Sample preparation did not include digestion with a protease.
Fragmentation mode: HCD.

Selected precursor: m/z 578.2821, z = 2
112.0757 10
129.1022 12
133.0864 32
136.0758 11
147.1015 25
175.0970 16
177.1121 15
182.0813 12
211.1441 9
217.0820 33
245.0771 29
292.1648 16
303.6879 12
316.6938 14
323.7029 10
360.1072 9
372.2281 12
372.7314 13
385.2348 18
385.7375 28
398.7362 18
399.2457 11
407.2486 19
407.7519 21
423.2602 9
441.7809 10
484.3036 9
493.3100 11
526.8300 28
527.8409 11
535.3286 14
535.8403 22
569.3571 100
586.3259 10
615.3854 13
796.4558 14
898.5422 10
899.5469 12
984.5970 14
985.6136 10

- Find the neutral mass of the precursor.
  1154.550 Da, where the mass equals 2 times (m/z − 1.00728).

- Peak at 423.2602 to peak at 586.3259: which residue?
  The gap is 163.0657, which matches tyrosine (Y), residue mass 163.0633.

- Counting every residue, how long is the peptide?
  9 residues.

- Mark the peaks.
  y1 (182.0813), y3 (423.2602), y4 (586.3259), y6 (796.4558), y6++ (398.7362), b2 (245.0771), b3 (360.1072), a2 (217.0820), int PIYKL (615.3854), imm Y (136.0758)

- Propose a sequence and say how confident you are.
  DEDPIYKLY
Confidence in the match: 99%
Could also be: -